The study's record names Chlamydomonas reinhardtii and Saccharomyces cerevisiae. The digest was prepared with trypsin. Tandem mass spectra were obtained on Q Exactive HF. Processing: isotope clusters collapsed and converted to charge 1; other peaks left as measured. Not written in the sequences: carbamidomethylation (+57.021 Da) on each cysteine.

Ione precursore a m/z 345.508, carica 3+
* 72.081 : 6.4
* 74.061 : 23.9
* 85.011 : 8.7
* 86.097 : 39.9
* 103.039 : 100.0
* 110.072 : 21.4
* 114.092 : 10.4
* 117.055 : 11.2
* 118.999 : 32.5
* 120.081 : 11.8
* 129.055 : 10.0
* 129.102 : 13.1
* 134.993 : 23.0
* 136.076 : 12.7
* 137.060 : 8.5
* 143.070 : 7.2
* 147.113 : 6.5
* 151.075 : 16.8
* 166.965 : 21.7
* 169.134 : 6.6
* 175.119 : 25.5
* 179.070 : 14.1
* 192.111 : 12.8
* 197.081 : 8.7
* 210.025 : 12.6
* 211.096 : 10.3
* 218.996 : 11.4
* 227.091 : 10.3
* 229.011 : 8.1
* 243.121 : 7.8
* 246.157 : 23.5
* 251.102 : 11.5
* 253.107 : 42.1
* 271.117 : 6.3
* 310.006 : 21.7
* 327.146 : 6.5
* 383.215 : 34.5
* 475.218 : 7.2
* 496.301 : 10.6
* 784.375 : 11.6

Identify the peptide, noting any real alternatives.
M[Oxidation]IDYLHAR (99%)

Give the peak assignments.
86.097 is imm L/I, 110.072 is imm H, 136.076 is imm Y, 175.119 is y1, 192.111 is y3^2+, 246.157 is y2, 383.215 is y3, 475.218 is b4-64, 496.301 is y4

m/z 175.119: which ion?
m/z 175.119 is labelled y1, which refers to the last residue (R), charge 1+.